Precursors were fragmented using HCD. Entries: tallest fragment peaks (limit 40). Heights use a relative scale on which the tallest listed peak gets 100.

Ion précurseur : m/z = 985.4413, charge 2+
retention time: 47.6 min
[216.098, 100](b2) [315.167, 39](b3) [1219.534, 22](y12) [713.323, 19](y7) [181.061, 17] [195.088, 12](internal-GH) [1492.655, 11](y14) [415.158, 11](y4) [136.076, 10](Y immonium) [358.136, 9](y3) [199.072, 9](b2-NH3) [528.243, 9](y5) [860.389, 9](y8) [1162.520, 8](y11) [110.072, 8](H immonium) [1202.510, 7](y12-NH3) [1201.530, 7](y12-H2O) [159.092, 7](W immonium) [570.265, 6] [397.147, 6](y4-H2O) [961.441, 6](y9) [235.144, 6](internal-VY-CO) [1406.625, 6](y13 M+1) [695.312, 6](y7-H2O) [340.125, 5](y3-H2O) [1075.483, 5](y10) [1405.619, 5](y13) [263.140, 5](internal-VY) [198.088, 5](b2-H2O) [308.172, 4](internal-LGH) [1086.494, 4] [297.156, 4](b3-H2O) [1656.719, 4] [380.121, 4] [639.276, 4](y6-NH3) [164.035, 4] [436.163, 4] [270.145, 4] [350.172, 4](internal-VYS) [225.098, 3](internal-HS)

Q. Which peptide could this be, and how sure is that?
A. {"SQVYSWGSNTFGQLGHSD": 0.99}

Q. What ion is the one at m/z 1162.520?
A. Ion: y11. m/z: 1162.520. Corresponds to the last 11 residues (SNTFGQLGHSD), charge 1+.

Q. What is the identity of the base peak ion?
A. The peak at m/z 216.098 comes from b2, that is, the first 2 residues (SQ), charge 1+.

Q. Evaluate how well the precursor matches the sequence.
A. The theoretical m/z is 985.4374, which gives an error of +4.0 ppm.